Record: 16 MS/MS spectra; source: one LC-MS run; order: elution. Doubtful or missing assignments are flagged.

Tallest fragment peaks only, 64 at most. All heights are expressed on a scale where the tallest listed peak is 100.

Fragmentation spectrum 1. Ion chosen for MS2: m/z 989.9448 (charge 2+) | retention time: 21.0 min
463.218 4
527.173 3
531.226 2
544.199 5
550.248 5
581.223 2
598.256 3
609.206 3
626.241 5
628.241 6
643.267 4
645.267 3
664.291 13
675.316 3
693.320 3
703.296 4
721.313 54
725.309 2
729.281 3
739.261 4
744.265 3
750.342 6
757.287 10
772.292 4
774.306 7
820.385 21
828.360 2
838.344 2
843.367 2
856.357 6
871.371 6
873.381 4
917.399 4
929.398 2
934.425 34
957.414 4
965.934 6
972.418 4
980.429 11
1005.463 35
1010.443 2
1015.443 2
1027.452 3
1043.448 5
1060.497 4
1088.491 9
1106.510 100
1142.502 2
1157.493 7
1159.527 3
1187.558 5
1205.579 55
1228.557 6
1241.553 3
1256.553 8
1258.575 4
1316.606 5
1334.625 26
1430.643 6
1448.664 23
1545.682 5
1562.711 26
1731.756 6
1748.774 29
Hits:
  MVGENNEVTANVGGGSS(fo)SNK, probability 40%
  MVGENNEVTANVGGGSSS(fo)NK, probability 40%
  MVGENNEVTANVGGGS(fo)SSNK, probability 5%
Annotation (top candidate): 463.22 is y4, 531.23 is b5, 550.25 is y5, 628.24 is b6-17, 645.27 is b6, 664.29 is y7, 703.30 is y8-18, 721.31 is y8, 757.29 is b7-17, 774.31 is b7, 820.39 is y9, 856.36 is b8-17, 873.38 is b8, 917.40 is y10-17, 934.43 is y10, 1005.46 is y11, 1027.45 is b10-18, 1088.49 is y12-18, 1106.51 is y12, 1187.56 is y13-18, 1205.58 is y13, 1241.55 is b12-17, 1258.58 is b12, 1316.61 is y14-18, 1334.63 is y14, 1430.64 is y15-18, 1448.66 is y15, 1545.68 is y16-17, 1562.71 is y16, 1731.76 is y18-17, 1748.77 is y18

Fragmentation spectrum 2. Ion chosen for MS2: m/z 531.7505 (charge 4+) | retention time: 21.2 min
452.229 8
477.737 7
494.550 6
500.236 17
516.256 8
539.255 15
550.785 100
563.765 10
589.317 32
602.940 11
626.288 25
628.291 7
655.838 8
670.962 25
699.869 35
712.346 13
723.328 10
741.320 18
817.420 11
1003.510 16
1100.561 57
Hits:
  RIGFDLDH(cam)DEKDSSYNR, probability 30%
  RIGFDLDHD(cam)EKDSSYNR, probability 25%
  RIGFDLDHDE(cam)KDSSYNR, probability 10%
  RIGFDLDHDEK(cam)DSSYNR, probability 10%
  something unlisted, probability 25%
Annotation (top candidate): 452.23 is y3, 500.24 is b12^3, 539.26 is y4, 563.77 is b9^2, 589.32 is b5, 626.29 is y5, 628.29 is b10^2, 741.32 is y6, 817.42 is b7

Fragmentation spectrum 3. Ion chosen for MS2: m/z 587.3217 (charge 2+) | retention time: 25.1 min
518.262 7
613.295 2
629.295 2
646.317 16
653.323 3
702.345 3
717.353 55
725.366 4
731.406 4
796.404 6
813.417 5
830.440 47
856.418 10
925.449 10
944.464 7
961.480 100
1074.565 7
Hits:
  VIMLAQE(me)EAR, probability 40%
  VIMLAQEE(me)AR, probability 40%
  VIMLAQEEAR(me), probability 10%
Annotation (top candidate): 518.26 is y4, 629.30 is y5-17, 646.32 is y5, 717.35 is y6, 813.42 is y7-17, 830.44 is y7, 961.48 is y8, 1074.57 is y9

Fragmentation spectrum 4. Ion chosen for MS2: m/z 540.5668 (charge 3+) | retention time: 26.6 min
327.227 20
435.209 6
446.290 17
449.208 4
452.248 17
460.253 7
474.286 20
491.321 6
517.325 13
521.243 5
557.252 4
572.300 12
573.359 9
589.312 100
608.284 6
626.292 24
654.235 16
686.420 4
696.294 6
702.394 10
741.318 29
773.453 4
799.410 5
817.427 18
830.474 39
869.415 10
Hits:
  DLDYDEKDSSYNR, probability 90%
Modifications: none
Chemical formula: C67H98N18O29
Explained intensity: 22%
Backbone bonds with an ion: 5 of 12
Annotation: 435.21 is y7^2, 521.24 is y4-18, 557.25 is y9^2, 608.28 is y5-18, 626.29 is y5, 696.29 is y11^2, 741.32 is y6, 869.42 is y7

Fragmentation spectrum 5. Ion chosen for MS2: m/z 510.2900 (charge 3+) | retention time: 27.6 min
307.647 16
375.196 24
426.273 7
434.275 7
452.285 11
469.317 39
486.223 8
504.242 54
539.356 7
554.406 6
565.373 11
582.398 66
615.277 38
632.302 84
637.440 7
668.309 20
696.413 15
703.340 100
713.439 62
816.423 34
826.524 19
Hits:
  (cam)-AIKVIMLAQEEAR, probability 45%
  AIK(cam)VIMLAQEEAR, probability 25%
  something unlisted, probability 30%
Annotation (top candidate): 307.65 is y5-18^2, 375.20 is y3, 452.29 is b4-17, 469.32 is b4, 504.24 is y4, 554.41 is a5, 565.37 is b5-17, 582.40 is b5, 615.28 is y5-17, 632.30 is y5, 696.41 is b6-17, 703.34 is y6, 713.44 is b6, 816.42 is y7, 826.52 is b7

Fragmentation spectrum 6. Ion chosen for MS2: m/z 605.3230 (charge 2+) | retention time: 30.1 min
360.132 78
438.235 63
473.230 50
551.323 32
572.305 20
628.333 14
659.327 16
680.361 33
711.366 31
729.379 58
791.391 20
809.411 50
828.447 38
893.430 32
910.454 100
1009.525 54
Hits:
  SLVTEELKQY, probability 99%
Modifications: none
Chemical formula: C54H88N12O19
Explained intensity: 58%
Backbone bonds with an ion: 6 of 9
Annotation: 438.24 is y3, 551.32 is y4, 659.33 is b6, 680.36 is y5, 791.39 is y6-18, 809.41 is y6, 893.43 is y7-17, 910.45 is y7, 1009.53 is y8

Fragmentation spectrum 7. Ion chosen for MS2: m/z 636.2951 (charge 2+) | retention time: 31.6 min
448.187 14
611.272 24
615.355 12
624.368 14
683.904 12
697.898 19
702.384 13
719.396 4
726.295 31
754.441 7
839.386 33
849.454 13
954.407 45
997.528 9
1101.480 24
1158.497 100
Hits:
  IGFDLDYDE(cam)K, probability 35%
  IGFDLDYD(cam)EK, probability 25%
  IGFDLDYDEK(cam), probability 10%
  something unlisted, probability 30%
Annotation (top candidate): 611.27 is y4, 726.30 is y5, 839.39 is y6, 954.41 is y7, 1101.48 is y8, 1158.50 is y9

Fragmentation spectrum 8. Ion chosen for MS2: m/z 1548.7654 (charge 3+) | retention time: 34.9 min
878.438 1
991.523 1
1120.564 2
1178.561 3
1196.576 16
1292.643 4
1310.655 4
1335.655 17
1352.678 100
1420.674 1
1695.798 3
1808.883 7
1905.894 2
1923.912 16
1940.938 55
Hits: no peptide assigned

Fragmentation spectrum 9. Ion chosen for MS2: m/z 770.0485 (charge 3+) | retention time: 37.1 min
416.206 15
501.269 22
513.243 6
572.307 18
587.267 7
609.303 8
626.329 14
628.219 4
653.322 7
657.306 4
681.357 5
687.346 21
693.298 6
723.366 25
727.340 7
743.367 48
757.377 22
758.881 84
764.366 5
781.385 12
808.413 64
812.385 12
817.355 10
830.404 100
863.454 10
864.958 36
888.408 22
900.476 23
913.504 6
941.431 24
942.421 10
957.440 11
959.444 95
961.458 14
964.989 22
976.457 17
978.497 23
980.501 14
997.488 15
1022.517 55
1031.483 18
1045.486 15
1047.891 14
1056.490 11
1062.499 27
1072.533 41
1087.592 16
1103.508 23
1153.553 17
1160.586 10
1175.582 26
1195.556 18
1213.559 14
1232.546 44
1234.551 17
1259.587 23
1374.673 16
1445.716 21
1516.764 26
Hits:
  YTDEALVAAAQLSH(cam)QYISDR, probability 75%
  something unlisted, probability 25%
Annotation: 653.32 is y5, 693.30 is b6, 723.37 is y12^2, 758.88 is y13^2, 764.37 is b14^2, 781.39 is y6, 808.41 is y14^2, 864.96 is y15^2, 900.48 is y16^2, 957.44 is y7-18, 964.99 is y17^2, 1022.52 is y18^2, 1045.49 is y8-17, 1062.50 is y8, 1175.58 is y9, 1374.67 is y11, 1445.72 is y12, 1516.76 is y13

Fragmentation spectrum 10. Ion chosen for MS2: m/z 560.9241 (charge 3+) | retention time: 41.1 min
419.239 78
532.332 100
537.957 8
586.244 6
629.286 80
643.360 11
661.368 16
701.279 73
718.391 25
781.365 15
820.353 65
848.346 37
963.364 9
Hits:
  VFISDDFDGELFPR plus an aluminium ion in place of three protons (+23.958 Da), site not determined, probability 90%
Annotation: 419.24 is y3, 532.33 is y4, 586.24 is b5, 643.36 is y5-18, 661.37 is y5, 701.28 is b6, 718.39 is y6, 820.35 is a7, 848.35 is b7, 963.36 is b8

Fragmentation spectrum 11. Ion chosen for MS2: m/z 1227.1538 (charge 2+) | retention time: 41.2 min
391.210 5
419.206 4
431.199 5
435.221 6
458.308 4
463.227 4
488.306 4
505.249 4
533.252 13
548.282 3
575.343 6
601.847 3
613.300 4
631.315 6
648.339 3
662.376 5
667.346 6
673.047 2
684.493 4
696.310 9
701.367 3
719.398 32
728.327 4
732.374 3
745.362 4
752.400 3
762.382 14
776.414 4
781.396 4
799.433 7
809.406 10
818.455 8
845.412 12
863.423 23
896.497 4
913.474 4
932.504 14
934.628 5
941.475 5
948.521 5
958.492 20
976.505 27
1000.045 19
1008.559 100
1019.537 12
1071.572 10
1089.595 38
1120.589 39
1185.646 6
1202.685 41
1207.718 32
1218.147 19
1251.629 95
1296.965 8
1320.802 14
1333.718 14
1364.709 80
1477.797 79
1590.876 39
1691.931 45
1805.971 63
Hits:
  TVDFK(cam)NTLLIMTSNVGSSVIEK, probability 60%
  (cam)-TVDFKNTLLIMTSNVGSSVIEK, probability 5%
  something unlisted, probability 35%
Annotation (top candidate): 435.22 is a4, 463.23 is b4, 488.31 is y4, 548.28 is internal FK(cam)NT, 575.34 is y5, 631.32 is b5-17, 648.34 is b5, 662.38 is y6, 719.40 is y7, 745.36 is b6-17, 752.40 is b13-18^2, 762.38 is b6, 809.41 is b14-18^2, 818.46 is y8, 845.41 is b7-18, 863.42 is b7, 932.50 is y9, 948.52 is a8, 958.49 is b8-18, 976.51 is b8, 1019.54 is y10, 1071.57 is b9-18, 1089.60 is b9, 1120.59 is y11, 1185.65 is b10-17, 1202.69 is b10, 1218.15 is p-18^2, 1251.63 is y12, 1333.72 is b11, 1364.71 is y13, 1477.80 is y14, 1590.88 is y15, 1691.93 is y16, 1805.97 is y17

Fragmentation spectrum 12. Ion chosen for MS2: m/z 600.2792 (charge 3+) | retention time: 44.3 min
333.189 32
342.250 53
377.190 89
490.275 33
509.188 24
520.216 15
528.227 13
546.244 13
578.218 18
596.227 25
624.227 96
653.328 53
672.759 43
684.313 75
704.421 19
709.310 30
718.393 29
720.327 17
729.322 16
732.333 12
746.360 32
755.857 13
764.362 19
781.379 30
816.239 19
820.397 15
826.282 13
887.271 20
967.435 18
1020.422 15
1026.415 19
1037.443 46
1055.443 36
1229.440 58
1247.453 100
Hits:
  VGGFAAEEAM(ox)EDPIPIL plus an aluminium ion in place of three protons (+23.958 Da), site not determined, probability 40%
  something unlisted, probability 60%
Annotation: 820.40 is y7, 967.44 is y8, 1229.44 is b12-18, 1247.45 is b12

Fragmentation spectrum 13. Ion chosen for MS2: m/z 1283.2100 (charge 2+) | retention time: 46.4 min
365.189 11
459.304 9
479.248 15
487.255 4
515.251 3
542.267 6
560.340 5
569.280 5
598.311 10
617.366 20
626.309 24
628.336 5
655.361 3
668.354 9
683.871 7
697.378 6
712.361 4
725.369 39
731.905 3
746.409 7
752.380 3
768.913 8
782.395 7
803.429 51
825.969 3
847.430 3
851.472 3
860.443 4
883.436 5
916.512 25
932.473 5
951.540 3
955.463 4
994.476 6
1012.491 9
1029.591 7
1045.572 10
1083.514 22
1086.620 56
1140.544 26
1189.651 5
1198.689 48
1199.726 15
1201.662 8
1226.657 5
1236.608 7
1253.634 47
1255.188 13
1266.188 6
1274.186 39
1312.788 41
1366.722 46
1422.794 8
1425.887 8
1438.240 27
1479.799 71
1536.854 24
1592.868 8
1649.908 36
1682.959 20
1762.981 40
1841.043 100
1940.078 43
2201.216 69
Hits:
  LGH(cam)NFVGTEQILLGLIGEGTGIAAK, probability 65%
  something unlisted, probability 35%
Annotation: 365.19 is b3, 560.34 is y6, 598.31 is a5, 617.37 is y7, 626.31 is b5, 683.87 is b12^2, 697.38 is a6, 725.37 is b6, 746.41 is y8, 768.91 is b14^2, 782.40 is b7, 803.43 is y9, 883.44 is b8, 916.51 is y10, 994.48 is b9-18, 1012.49 is b9, 1029.59 is y11, 1086.62 is y12, 1140.54 is b10, 1189.65 is y23-17^2, 1201.66 is b24-17^2, 1226.66 is y24^2, 1236.61 is b11-17, 1253.63 is b11, 1274.19 is p-18^2, 1312.79 is y14, 1366.72 is b12, 1425.89 is y15, 1479.80 is b13, 1649.91 is b15, 1682.96 is y17, 1762.98 is b16, 1841.04 is y19, 1940.08 is y20, 2201.22 is y22

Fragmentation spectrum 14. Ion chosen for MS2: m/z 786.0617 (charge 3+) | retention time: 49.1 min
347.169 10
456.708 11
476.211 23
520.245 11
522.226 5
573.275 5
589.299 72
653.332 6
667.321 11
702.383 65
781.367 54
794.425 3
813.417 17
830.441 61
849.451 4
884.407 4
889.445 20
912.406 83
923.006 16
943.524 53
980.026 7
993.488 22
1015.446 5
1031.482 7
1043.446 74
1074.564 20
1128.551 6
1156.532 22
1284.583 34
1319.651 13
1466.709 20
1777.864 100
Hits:
  IEKAHPDVFNMMLQILEDGR, probability 90%
Modifications: none
Chemical formula: C103H166N28O31S2
Explained intensity: 57%
Backbone bonds with an ion: 11 of 19
Annotation: 347.17 is y3, 476.21 is y4, 589.30 is y5, 702.38 is y6, 813.42 is y7-17, 830.44 is y7, 889.45 is y15^2, 943.52 is y8, 993.49 is y17^2, 1074.56 is y9, 1319.65 is y11, 1466.71 is y12, 1777.86 is y15

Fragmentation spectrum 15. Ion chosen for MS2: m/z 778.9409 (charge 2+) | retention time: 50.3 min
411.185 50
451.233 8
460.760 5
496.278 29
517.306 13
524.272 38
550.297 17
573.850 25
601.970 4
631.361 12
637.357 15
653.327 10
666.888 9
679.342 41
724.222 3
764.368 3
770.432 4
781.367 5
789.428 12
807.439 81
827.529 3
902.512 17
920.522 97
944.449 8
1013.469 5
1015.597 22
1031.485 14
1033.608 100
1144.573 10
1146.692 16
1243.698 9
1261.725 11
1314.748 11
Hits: unidentified

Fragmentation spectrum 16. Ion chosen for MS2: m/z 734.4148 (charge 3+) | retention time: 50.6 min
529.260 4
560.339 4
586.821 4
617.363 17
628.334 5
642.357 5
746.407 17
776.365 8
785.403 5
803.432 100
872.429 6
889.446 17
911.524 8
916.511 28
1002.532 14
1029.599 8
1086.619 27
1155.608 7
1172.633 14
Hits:
  NFVGTEQILLGLIGEGTGIAAK, probability 90%
Modifications: none
Chemical formula: C99H165N25O31
Explained intensity: 88%
Backbone bonds with an ion: 10 of 21
Annotation: 560.34 is y6, 617.36 is y7, 746.41 is y8, 776.37 is b7, 803.43 is y9, 889.45 is b8, 916.51 is y10, 1002.53 is b9, 1029.60 is y11, 1086.62 is y12, 1155.61 is b11-17, 1172.63 is b11

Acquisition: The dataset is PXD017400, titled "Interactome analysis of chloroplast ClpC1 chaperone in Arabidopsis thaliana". Species of origin: Arabidopsis thaliana. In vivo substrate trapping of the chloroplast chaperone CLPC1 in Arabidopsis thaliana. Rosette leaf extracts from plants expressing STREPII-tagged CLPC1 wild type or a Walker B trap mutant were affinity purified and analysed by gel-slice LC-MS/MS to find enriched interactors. The sample: material: rosette leaf, StrepTactin affinity eluate. Proteolysis: trypsin. Run on Q Exactive.